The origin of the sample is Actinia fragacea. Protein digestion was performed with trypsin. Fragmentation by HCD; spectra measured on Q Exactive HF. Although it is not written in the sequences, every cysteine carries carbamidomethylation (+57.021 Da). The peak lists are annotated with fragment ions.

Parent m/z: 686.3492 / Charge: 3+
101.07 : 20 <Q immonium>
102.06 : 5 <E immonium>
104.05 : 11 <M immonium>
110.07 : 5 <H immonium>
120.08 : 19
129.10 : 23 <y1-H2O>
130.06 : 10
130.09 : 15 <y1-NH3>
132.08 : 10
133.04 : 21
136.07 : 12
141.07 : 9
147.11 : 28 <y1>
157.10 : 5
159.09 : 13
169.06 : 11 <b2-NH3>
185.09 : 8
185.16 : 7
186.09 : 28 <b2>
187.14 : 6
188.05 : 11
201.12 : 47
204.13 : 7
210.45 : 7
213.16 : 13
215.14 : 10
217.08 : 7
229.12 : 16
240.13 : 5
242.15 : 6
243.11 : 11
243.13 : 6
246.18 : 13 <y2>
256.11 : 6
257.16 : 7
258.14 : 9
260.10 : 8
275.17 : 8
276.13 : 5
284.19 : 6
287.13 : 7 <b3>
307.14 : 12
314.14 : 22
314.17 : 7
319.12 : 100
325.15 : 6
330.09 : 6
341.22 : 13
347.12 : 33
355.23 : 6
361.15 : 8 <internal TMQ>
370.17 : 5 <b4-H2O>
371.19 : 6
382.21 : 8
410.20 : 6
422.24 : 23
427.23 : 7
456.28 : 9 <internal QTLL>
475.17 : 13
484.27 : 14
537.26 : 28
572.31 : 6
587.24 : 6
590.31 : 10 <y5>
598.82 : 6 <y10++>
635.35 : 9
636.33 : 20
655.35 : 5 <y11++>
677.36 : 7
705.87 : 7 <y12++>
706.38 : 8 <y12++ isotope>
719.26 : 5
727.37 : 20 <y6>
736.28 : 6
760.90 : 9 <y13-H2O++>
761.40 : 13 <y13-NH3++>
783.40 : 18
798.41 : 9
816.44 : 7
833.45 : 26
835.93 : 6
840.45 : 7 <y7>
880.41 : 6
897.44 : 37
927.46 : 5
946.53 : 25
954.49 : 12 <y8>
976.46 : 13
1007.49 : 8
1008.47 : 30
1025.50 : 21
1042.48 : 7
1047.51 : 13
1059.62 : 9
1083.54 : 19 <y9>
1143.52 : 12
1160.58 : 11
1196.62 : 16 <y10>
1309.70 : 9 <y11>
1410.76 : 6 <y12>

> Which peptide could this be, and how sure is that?
ANTTMQTLLENIHNTEVK (prob. 0.99)

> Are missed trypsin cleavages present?
Missed sites: 0.